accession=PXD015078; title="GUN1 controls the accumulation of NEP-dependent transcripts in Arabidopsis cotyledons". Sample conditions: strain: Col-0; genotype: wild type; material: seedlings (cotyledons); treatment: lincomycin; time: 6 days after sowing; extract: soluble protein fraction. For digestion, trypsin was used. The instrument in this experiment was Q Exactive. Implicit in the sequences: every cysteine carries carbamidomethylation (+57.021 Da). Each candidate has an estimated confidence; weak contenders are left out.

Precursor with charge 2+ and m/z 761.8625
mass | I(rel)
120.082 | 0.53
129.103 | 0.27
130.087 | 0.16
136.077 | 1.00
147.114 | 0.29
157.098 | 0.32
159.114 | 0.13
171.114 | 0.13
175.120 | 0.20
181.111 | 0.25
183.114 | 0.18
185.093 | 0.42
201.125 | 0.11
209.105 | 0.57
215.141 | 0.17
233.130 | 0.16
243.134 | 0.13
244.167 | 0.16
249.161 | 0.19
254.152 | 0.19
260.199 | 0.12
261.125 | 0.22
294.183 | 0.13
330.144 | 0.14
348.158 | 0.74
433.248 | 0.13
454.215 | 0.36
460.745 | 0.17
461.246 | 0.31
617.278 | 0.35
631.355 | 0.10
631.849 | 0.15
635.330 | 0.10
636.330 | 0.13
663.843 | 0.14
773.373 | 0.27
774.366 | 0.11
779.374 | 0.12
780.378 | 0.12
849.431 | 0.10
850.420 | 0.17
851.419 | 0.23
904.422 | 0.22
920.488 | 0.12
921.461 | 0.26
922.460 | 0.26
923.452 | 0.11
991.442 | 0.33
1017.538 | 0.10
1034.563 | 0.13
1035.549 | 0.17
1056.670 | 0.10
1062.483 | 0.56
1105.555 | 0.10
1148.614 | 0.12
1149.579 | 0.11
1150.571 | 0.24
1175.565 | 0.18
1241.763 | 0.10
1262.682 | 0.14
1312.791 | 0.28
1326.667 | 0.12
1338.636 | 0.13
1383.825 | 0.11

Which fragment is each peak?
Imm-F	120.082
y1-18	129.103
y1-17	130.087
Imm-Y	136.077
y1	147.114
a2	157.098
b2	185.093
internal PY-28	233.130
internal PY	261.125
y2	294.183
b3-18	330.144
b3	348.158
a4	433.248
y3	454.215
b4	461.246
y4	617.278
y6	773.373
y7	904.422
y8	991.442
y9	1062.483
y10	1175.565
y11	1338.636

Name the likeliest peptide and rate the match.
- SPYIASMGVYCFK | 99%

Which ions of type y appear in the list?
y1, y2, y3, y4, y6, y7, y8, y9, y10 and y11.